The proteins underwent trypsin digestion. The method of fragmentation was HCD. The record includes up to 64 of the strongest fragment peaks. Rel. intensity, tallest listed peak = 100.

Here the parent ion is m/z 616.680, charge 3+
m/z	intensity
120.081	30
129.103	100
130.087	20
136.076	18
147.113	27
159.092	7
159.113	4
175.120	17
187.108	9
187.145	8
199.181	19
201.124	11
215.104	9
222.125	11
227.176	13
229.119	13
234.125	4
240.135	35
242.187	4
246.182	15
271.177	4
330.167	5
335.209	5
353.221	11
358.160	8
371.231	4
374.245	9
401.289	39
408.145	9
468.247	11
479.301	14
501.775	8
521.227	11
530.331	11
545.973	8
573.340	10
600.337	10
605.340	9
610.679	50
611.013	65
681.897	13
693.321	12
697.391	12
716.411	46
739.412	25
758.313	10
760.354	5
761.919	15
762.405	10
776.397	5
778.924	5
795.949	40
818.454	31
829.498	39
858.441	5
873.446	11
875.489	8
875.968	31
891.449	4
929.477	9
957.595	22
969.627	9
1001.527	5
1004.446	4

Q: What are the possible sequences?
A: EKLDEYIKLWNGLVK (confidence 0.90)

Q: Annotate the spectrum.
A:
129.103 → y1-H2O+
130.087 → y1-NH3+
136.076 → immonium Y
147.113 → y1+
159.092 → immonium W
201.124 → internal-LD-CO
229.119 → internal-LD
240.135 → b2-H2O+
242.187 → internal-KL
246.182 → y2+
353.221 → b3-H2O+
358.160 → internal-LDE
371.231 → b3+
408.145 → internal-DEY
468.247 → b4-H2O+
479.301 → y8++
521.227 → internal-LDEY
530.331 → y5+
610.679 → precursor-H2O+++
611.013 → precursor-NH3+++
681.897 → y11++
716.411 → y6+
739.412 → y12++
760.354 → b6-H2O+
795.949 → y13++
829.498 → y7+
873.446 → b7-H2O+
891.449 → b7+
957.595 → y8+
1001.527 → b8-H2O+

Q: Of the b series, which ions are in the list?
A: b3 and b7.

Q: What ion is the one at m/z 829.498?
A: Peak at m/z 829.498, assigned y7+: the last 7 residues (LWNGLVK), charge 1+.

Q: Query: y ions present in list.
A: y1, y2, y5, y6, y7, y8, y11, y12 and y13.

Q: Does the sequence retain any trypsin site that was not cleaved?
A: Total missed: 2 (after K2 and K8).